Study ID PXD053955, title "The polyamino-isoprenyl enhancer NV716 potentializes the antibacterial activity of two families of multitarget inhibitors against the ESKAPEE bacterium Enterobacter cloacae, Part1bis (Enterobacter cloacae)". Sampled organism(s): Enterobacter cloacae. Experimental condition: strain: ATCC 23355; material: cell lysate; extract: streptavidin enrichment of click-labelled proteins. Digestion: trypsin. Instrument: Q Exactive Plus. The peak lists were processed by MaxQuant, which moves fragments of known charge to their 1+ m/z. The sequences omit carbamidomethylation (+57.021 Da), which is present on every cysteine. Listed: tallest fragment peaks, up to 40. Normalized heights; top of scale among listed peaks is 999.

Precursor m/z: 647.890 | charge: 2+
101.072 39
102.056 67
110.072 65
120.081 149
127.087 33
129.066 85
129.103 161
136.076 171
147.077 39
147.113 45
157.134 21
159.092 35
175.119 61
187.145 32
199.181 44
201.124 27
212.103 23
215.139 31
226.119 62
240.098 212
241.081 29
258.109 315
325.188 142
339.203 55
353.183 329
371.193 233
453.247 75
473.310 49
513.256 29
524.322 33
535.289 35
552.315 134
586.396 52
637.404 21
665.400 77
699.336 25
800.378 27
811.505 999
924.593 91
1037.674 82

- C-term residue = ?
  K = lysine.

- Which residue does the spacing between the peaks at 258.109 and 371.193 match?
  gap=113.084; residue=leucine or isoleucine (L/I); residue mass=113.084

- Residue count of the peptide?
  Length: 11 residues.

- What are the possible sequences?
  EQLIPQLNVLK [high]

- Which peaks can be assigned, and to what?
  [(101.072, "immonium Q"), (102.056, "a1"), (129.103, "y1-H2O"), (147.113, "y1"), (226.119, "int(PQ)"), (240.098, "b2-H2O"), (241.081, "b2-NH3"), (258.109, "b2"), (339.203, "int(IPQ)"), (353.183, "b3-H2O"), (371.193, "b3"), (453.247, "int(PQLN)"), (473.310, "y4"), (552.315, "int(PQLNV)"), (586.396, "y5"), (665.400, "int(PQLNVL)"), (811.505, "y7"), (924.593, "y8"), (1037.674, "y9")]

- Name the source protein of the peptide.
  Fumarate hydratase class II (fumC, A0A2T4Y140), residues 158 to 168.

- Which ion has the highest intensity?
  m/z 811.505, ion y7, the last 7 residues (PQLNVLK), charge 1+.

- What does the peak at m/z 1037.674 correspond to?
  The ion observed at m/z 1037.674 is y9. It represents the last 9 residues (LIPQLNVLK), charge 1+.

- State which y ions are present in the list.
  y1, y4, y5, y7, y8 and y9.